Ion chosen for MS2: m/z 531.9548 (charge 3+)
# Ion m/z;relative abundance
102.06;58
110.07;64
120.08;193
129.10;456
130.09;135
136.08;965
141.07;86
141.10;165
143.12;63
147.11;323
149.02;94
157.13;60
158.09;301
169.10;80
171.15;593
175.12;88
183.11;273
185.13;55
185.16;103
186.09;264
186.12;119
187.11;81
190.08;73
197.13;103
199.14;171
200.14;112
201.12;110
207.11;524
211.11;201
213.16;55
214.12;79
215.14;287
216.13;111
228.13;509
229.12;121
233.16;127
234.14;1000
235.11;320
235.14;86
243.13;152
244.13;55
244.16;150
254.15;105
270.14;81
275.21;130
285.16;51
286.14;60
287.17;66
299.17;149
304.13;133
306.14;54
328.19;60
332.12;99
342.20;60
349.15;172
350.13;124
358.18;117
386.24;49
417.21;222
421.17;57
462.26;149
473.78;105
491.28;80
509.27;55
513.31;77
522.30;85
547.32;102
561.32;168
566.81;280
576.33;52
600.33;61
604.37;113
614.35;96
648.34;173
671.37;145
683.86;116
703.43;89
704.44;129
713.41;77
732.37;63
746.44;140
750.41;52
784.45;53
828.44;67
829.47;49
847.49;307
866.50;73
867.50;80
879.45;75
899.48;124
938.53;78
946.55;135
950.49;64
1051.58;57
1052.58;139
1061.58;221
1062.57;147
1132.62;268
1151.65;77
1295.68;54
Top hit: INAYADVTK(+57.02)VIDSK
Est. probability: 90%
Modifications: carbamidomethylation on K9
Theoretical neutral mass: 1592.8410 Da
Intensity explained: 40%
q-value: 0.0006
Species: Dictyostelium discoideum
Marked peaks:
147.11 → y_1
234.14 → y_2
462.26 → y_4
561.32 → y_5
746.44 → y_6
847.49 → y_7
946.55 → y_8
473.78 → y_8^2+
1061.58 → y_9
1295.68 → y_11
648.34 → y_11^2+
683.86 → y_12^2+
228.13 → b_2
299.17 → b_3
129.10 → y_1-H2O
130.09 → y_1-NH3
216.13 → y_2-H2O
732.37 → y_13-NH3^2+
211.11 → b_2-NH3
200.14 → a_2
286.14 → int(ADV)
306.14 → int(AYA)
328.19 → int(VID)
349.15 → int(NAY)
386.24 → int(VTK(+57.02))
421.17 → int(AYAD)
513.31 → int(K(+57.02)VID)
136.08 → imm Y

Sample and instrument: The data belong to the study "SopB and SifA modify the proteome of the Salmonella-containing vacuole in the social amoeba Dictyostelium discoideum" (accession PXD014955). Species in the dataset: Dictyostelium discoideum and Salmonella enterica subsp. enterica serovar Typhimurium str. 14028S. Conditions of this sample: fraction: gel slice 6. Proteins were cut into peptides with trypsin. How were the spectra acquired? On Q Exactive, using HCD.